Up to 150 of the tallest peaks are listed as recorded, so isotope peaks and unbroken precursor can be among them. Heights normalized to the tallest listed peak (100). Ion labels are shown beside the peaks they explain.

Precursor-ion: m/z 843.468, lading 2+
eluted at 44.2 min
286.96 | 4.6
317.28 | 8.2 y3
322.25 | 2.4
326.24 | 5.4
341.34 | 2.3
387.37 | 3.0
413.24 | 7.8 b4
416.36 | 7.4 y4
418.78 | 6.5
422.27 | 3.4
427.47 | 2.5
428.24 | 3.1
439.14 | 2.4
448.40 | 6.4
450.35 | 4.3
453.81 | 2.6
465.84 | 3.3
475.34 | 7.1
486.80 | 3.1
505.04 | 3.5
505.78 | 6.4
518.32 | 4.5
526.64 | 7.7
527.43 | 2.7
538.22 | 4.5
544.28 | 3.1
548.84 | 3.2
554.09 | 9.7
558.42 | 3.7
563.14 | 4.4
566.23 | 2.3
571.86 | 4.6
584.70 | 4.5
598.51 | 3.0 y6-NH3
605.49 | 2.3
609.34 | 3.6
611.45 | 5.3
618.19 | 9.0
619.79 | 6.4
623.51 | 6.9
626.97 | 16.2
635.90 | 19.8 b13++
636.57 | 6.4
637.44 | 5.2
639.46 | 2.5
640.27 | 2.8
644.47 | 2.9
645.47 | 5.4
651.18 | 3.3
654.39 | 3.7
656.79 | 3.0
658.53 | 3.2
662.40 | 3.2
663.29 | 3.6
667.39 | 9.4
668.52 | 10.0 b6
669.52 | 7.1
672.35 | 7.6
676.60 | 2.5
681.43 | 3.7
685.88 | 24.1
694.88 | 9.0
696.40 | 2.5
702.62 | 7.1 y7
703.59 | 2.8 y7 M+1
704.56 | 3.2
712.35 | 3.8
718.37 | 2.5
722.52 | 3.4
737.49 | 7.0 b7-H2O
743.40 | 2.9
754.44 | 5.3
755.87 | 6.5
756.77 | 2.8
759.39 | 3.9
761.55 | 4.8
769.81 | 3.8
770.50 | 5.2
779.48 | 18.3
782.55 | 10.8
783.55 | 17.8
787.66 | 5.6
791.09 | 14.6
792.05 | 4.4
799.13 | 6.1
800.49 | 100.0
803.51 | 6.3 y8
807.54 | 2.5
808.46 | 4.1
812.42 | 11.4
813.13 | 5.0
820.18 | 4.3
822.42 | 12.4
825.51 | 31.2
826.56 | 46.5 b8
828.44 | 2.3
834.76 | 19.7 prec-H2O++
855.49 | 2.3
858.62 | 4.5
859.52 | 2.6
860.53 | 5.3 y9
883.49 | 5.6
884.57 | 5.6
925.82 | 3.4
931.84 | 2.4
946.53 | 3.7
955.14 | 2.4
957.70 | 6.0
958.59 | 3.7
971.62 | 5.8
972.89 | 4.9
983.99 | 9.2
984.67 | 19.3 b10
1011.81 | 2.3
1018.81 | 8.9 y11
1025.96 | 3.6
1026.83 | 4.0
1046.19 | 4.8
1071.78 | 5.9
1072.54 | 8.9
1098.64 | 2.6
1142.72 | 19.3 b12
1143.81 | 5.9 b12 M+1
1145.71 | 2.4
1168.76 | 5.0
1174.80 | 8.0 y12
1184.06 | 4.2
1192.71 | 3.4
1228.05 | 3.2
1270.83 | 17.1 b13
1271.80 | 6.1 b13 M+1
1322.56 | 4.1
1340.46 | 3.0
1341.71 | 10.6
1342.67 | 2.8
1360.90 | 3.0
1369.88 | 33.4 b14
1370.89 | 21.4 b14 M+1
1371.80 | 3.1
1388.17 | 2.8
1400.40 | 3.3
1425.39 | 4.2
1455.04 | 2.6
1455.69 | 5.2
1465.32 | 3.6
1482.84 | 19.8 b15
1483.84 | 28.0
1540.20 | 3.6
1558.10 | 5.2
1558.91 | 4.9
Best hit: [+57.0215]-GGQLVRSAGTSAQVLGK
Confidence in the match: toss-up
Close rivals: none close
Neutral mass: 1684.921 Da

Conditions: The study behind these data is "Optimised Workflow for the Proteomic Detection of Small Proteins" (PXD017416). The biological source of the sample is Bacillus subtilis subsp. subtilis str. 168. Experimental condition: strain: 168 trp+; material: cells; extract: Lys-C digest; method: LTQ Orbitrap Elite, CID. Precursor fragmentation: CID. Fragments were measured at unit resolution, so match them within 0.5 m/z.